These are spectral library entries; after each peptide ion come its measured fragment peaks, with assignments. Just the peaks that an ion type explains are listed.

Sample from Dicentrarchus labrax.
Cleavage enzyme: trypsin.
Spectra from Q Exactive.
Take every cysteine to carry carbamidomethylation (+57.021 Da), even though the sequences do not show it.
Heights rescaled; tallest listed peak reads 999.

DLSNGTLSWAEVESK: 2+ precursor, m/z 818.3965
{129.102, 182} "y1-H2O+"
{130.086, 122} "y1-NH3+"
{147.113, 185} "y1+"
{159.092, 203} "immonium W"
{201.123, 999} "a2+"
{229.118, 388} "b2+"
{234.145, 279} "y2+"
{345.176, 159} "y3-H2O+"
{363.187, 188} "y3+"
{462.256, 249} "y4+"
{591.298, 150} "y5+"
{662.334, 296} "y6+"
{848.414, 288} "y7+"
{935.446, 567} "y8+"
{1048.530, 250} "y9+"
{1149.577, 94} "y10+"
{1206.601, 159} "y11+"
How sure: 0.99

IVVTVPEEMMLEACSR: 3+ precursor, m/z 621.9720
{158.092, 82} "y1-NH3+"
{173.129, 101} "int. VT-CO"
{175.119, 143} "y1+"
{183.113, 100} "int. VT-H2O"
{185.165, 612} "a2+"
{199.108, 162} "int. PE-CO"
{201.123, 125} "int. VT"
{213.160, 532} "b2+"
{215.139, 66} "int. LE-CO"
{227.103, 296} "int. PE"
{243.134, 94} "int. LE"
{262.151, 112} "y2+"
{282.181, 147} "int. VVT-H2O"
{300.192, 69} "int. VVT"
{312.228, 86} "b3+"
{356.145, 450} "int. PEE"
{395.265, 445} "b4-H2O+"
{405.155, 72} "y3-NH3+"
{413.276, 161} "b4+"
{422.181, 221} "y3+"
{487.184, 177} "int. PEEM"
{493.219, 816} "y4+"
{494.334, 333} "b5-H2O+"
{512.345, 146} "b5+"
{604.250, 99} "y5-H2O+"
{618.227, 74} "int. PEEMM"
{735.345, 999} "y6+"
{849.472, 71} "b8-H2O+"
{866.384, 498} "y7+"
{997.427, 201} "y8+"
{1126.471, 136} "y9+"
{1255.511, 90} "y10+"
{1352.565, 146} "y11+"
How sure: 0.99

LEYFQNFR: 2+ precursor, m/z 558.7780
{84.045, 80} "immonium E-H2O"
{86.097, 999} "immonium L/I"
{101.071, 45} "immonium Q"
{102.055, 102} "immonium E"
{120.081, 270} "immonium F"
{136.076, 252} "immonium Y"
{158.093, 28} "y1-NH3+"
{175.119, 109} "y1+"
{215.139, 351} "a2+"
{243.134, 238} "b2+"
{322.188, 29} "y2+"
{436.230, 68} "y3+"
{547.261, 31} "y4-NH3+"
{564.289, 154} "y4+"
{711.357, 172} "y5+"
{874.420, 218} "y6+"
{1003.461, 32} "y7+"
How sure: 0.99

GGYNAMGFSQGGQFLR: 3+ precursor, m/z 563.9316
{120.081, 965} "immonium F"
{136.076, 862} "immonium Y"
{158.093, 77} "y1-NH3+"
{175.119, 294} "y1+"
{177.102, 163} "int. GF-CO"
{186.087, 103} "int. NA"
{205.097, 83} "int. GF"
{216.098, 99} "int. SQ"
{243.109, 79} "int. QGG"
{278.113, 120} "b3+"
{288.203, 89} "y2+"
{435.271, 199} "y3+"
{446.167, 55} "b5-NH3+"
{463.194, 90} "b5+"
{546.303, 48} "y4-NH3+"
{620.352, 217} "y5+"
{677.372, 999} "y6+"
{788.405, 171} "y7-NH3+"
{805.431, 183} "y7+"
{875.438, 70} "y8-NH3+"
{892.463, 215} "y8+"
{1096.552, 66} "y10+"
How sure: 0.99

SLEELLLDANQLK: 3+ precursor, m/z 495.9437
{129.102, 123} "y1-H2O+"
{147.113, 185} "y1+"
{159.077, 119} "int. DA-CO"
{173.129, 870} "a2+"
{187.072, 94} "int. DA"
{199.181, 135} "int. LL-CO"
{201.123, 416} "b2+"
{215.139, 97} "int. LE-CO"
{227.176, 114} "int. LL"
{229.119, 185} "int. LD"
{231.097, 89} "int. EE-CO"
{241.082, 102} "int. EE-H2O"
{243.109, 225} "int. NQ"
{243.134, 128} "int. LE"
{259.093, 385} "int. EE"
{260.197, 134} "y2+"
{312.156, 134} "b3-H2O+"
{330.166, 227} "b3+"
{354.166, 199} "int. LEE-H2O"
{372.176, 226} "int. LEE"
{388.255, 110} "y3+"
{429.174, 200} "int. DANQ"
{441.197, 317} "b4-H2O+"
{459.208, 396} "b4+"
{485.270, 113} "y4-NH3+"
{502.299, 226} "y4+"
{544.300, 111} "a5+"
{554.284, 146} "b5-H2O+"
{572.292, 244} "b5+"
{573.335, 396} "y5+"
{671.333, 99} "y6-NH3+"
{685.378, 114} "b6+"
{688.362, 999} "y6+"
{784.423, 89} "y7-NH3+"
{801.448, 373} "y7+"
How sure: 0.99